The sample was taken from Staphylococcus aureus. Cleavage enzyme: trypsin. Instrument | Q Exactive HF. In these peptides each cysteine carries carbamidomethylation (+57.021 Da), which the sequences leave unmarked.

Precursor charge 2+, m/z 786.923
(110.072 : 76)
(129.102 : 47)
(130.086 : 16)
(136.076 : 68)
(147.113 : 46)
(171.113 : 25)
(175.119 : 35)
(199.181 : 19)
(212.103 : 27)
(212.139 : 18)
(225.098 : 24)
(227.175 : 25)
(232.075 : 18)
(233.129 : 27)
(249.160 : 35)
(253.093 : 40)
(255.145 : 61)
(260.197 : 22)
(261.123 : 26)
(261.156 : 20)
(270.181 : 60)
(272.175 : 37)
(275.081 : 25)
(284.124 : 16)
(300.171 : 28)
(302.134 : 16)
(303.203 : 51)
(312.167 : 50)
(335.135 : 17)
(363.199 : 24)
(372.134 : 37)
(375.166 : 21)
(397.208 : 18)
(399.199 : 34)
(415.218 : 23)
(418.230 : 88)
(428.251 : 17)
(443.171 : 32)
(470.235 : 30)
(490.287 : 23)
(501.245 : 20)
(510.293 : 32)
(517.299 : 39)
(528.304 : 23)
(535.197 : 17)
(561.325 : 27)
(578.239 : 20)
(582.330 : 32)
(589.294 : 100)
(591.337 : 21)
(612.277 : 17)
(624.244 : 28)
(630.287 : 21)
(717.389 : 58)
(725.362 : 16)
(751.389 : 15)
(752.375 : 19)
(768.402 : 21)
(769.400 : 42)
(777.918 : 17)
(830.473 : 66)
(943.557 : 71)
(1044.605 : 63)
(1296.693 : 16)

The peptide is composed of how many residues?
13 residues in total.

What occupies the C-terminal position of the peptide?
The residue is arginine (R).

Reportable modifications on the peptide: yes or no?
No, there is none to report.

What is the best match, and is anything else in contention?
YIDHTLLKPESTR (confidence 0.99)

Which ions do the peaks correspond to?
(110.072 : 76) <H immonium>
(129.102 : 47) <?>
(130.086 : 16) <?>
(136.076 : 68) <Y immonium>
(147.113 : 46) <?>
(171.113 : 25) <?>
(175.119 : 35) <y1>
(199.181 : 19) <?>
(212.103 : 27) <?>
(212.139 : 18) <?>
(225.098 : 24) <?>
(227.175 : 25) <?>
(232.075 : 18) <?>
(233.129 : 27) <?>
(249.160 : 35) <a2>
(253.093 : 40) <?>
(255.145 : 61) <?>
(260.197 : 22) <?>
(261.123 : 26) <?>
(261.156 : 20) <?>
(270.181 : 60) <?>
(272.175 : 37) <?>
(275.081 : 25) <?>
(284.124 : 16) <?>
(300.171 : 28) <?>
(302.134 : 16) <?>
(303.203 : 51) <?>
(312.167 : 50) <?>
(335.135 : 17) <?>
(363.199 : 24) <y3>
(372.134 : 37) <?>
(375.166 : 21) <?>
(397.208 : 18) <?>
(399.199 : 34) <?>
(415.218 : 23) <?>
(418.230 : 88) <?>
(428.251 : 17) <?>
(443.171 : 32) <?>
(470.235 : 30) <?>
(490.287 : 23) <?>
(501.245 : 20) <?>
(510.293 : 32) <?>
(517.299 : 39) <?>
(528.304 : 23) <?>
(535.197 : 17) <?>
(561.325 : 27) <?>
(578.239 : 20) <?>
(582.330 : 32) <y10-18^2>
(589.294 : 100) <y5>
(591.337 : 21) <y10^2>
(612.277 : 17) <b5-18>
(624.244 : 28) <?>
(630.287 : 21) <b5>
(717.389 : 58) <y6>
(725.362 : 16) <b6-18>
(751.389 : 15) <?>
(752.375 : 19) <?>
(768.402 : 21) <?>
(769.400 : 42) <?>
(777.918 : 17) <precursor-18^2>
(830.473 : 66) <y7>
(943.557 : 71) <y8>
(1044.605 : 63) <y9>
(1296.693 : 16) <y11>

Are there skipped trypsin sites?
No site was missed.

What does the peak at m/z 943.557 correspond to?
The annotation at m/z 943.557 is y8, which stands for the last 8 residues (LLKPESTR), charge 1+.

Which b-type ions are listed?
b5.

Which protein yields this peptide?
Deoxyribose-phosphate aldolase 1 (deoC1, P61108), residues 6 to 18.